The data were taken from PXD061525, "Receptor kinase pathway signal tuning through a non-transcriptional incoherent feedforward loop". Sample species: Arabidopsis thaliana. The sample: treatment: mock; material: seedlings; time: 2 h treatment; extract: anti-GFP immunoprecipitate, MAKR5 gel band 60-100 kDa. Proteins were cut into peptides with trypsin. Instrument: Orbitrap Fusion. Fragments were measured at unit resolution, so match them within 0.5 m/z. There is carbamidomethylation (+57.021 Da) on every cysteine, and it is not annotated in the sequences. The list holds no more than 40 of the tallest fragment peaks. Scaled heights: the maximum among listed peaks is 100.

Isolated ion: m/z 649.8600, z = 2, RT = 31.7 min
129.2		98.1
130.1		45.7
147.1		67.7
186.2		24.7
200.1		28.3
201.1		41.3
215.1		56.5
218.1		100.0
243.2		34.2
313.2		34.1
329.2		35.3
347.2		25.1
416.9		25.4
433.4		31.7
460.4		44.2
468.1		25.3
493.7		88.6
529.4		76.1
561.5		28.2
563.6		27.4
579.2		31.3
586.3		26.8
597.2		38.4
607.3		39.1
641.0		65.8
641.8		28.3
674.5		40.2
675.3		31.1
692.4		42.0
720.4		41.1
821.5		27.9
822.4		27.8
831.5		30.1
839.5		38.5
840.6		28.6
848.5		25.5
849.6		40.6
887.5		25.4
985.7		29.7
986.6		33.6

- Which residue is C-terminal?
  Lysine, written K.

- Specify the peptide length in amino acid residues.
  The peptide has 11 residues.

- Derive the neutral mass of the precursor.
  The m/z less the proton mass (1.00728), all multiplied by 2, is 1297.705 Da.

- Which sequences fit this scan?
    ELAHQIFLEAK	0.99

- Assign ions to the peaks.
  147.1 is y1 | 218.1 is y2 | 347.2 is y3 | 460.4 is y4 | 607.3 is y5 | 720.4 is y6 | 848.5 is y7 | 985.7 is y8 | 493.7 is y8(2+) | 243.2 is b2 | 579.2 is b5 | 692.4 is b6 | 839.5 is b7 | 129.2 is y1-18 | 200.1 is y2-18 | 561.5 is b5-18 | 821.5 is b7-18 | 215.1 is a2 | 641.0 is prec-18(2+) | 641.8 is prec-17(2+)

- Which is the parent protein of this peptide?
  DEAD-box ATP-dependent RNA helicase 24 (RH24, O22907), residues 312 to 322 (shared; other genes: 2).